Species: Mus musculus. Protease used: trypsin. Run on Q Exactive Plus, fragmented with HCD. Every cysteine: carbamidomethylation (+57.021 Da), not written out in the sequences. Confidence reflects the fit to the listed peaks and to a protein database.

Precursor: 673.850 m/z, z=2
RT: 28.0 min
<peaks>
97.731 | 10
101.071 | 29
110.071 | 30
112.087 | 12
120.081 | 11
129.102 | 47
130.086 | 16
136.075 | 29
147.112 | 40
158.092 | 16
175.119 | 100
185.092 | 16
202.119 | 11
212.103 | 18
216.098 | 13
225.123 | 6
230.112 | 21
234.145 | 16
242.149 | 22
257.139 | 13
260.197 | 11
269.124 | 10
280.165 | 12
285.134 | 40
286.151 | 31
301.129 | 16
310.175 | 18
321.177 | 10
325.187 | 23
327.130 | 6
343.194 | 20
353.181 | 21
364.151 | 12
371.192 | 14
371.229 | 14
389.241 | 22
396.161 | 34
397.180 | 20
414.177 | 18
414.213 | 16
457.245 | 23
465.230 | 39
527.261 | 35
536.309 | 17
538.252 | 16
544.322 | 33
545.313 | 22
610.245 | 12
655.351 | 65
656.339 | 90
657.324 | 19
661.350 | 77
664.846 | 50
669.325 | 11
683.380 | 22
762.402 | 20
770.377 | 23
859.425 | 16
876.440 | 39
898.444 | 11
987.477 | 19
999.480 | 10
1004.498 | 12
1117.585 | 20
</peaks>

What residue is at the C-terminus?
Lysine [K].

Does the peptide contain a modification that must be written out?
No, there is none to report.

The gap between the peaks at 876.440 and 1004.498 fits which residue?
Gap 128.058: glutamine (Q), residue mass 128.059.

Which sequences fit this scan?
- QTLQNTPVGSSSK (99%)

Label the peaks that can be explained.
a1 = 101.071; y1-18 = 129.102; y1-17 = 130.086; y1 = 147.112; a2 = 202.119; b2-18 = 212.103; b2 = 230.112; y2 = 234.145; y3 = 321.177; b3-18 = 325.187; b3 = 343.194; y5 = 465.230; y7 = 661.350; p-18^2 = 664.846; b6-17 = 669.325; y8 = 762.402; y9-17 = 859.425; y9 = 876.440; y10-17 = 987.477; y10 = 1004.498; y11 = 1117.585

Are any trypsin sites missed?
None.

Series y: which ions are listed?
y1, y2, y3, y5, y7, y8, y9, y10 and y11.

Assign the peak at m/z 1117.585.
The annotation at m/z 1117.585 is y11, which stands for the last 11 residues (LQNTPVGSSSK), charge 1+.

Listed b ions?
b2 and b3.